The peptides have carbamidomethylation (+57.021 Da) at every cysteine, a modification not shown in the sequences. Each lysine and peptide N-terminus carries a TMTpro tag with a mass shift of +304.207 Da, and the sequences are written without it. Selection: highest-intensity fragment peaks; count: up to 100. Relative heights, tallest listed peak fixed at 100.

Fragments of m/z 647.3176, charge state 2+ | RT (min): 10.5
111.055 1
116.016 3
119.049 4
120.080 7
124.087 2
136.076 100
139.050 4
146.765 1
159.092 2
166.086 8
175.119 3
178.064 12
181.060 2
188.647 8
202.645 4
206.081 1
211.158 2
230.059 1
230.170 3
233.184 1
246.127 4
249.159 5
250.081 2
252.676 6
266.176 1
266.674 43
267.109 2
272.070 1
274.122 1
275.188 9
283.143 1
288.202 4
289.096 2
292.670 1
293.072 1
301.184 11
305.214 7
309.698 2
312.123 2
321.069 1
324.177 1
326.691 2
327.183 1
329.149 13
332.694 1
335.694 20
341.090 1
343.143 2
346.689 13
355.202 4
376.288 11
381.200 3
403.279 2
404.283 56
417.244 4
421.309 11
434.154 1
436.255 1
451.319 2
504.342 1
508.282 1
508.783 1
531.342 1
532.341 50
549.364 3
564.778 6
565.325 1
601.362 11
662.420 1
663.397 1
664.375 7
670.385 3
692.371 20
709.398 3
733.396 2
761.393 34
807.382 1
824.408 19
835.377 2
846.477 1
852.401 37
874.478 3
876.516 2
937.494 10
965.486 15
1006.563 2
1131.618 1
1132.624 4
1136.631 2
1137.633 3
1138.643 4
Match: VQCCLYF
Est. probability: 0.98
Alternative assignments: none found
Mods: only the fixed ones | Molecular formula: C52[13C]7H89N11[15N]2O15S2 | Calculated mass: 1292.6218 Da | Cleavages seen: 6 of 6 | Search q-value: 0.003 | Source protein: Septin-7 (SEPTIN7, Q16181) | Organism: Homo sapiens | Precursor neutral mass: 1292.621 Da | Peptide ends: one end was not made by the enzyme | Order not shown by the fragments: none
Identified fragments: 166.086 = y1 +F; 329.149 = y2 +Y; 404.283 = b1 +V; 532.341 = b2 +Q; 692.371 = b3 +C; 852.401 = b4 +C; 965.486 = b5 +L; 835.377 = b4-NH3; 376.288 = a1; 504.342 = a2; 664.375 = a3; 824.408 = a4; 937.494 = a5; 246.127 = int(CL-CO); 274.122 = int(CL); 289.096 = int(QC); 293.072 = int(CC-CO); 321.069 = int(CC); 434.154 = int(CCL); 120.080 = imm F; 136.076 = imm Y; 305.214 = intact tag

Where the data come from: The sample originates from Homo sapiens. The proteins underwent trypsin digestion. MS2 spectra: HCD, acquired on Orbitrap Astral.